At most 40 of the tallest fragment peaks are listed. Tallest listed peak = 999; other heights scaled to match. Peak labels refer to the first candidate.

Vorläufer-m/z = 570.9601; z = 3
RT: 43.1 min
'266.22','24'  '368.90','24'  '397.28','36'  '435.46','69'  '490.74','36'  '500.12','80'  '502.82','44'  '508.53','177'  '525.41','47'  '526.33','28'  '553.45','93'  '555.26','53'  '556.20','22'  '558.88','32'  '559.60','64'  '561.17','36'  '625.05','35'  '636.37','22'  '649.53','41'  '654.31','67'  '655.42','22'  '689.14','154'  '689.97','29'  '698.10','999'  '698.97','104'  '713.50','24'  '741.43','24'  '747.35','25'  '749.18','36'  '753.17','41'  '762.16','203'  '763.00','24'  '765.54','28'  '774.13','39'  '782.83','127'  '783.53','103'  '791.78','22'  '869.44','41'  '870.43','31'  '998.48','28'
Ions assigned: y4 = 525.41 | y5 +E = 654.31 | y7 +SQ = 869.44 | y7 2+ = 435.46 | y8 +E = 998.48 | y8 2+ = 500.12 | y12 2+ = 698.10 | y13 2+ +K = 762.16 | y13 3+ = 508.53 | b7 = 713.50 | b14 2+ = 782.83 | y2-H2O = 266.22 | y5-H2O = 636.37 | y12-H2O 2+ = 689.14 | y5 isotope = 655.42
Suggested sequence: STKPGLEESQEQIHK
Confidence: 0.99
Competing matches: none
Chemical formula: C72H119N21O27 | Protein match: 40S ribosomal protein S20-2 (KIW84_074759, A0A9D5A0Y9) | Residues: 8-22 | Order not fixed by the main ion series: S1-T2, P4-E7, S9-Q10, Q12-H14

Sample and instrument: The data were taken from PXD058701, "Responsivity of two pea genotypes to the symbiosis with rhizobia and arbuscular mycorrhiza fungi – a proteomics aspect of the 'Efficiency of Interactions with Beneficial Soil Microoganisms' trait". Source species: Lathyrus oleraceus. Proteins were subjected to digestion with trypsin. Instrument: LTQ Orbitrap (fragmentation by CID). Low-resolution MS/MS; allow 0.5 m/z on fragment masses.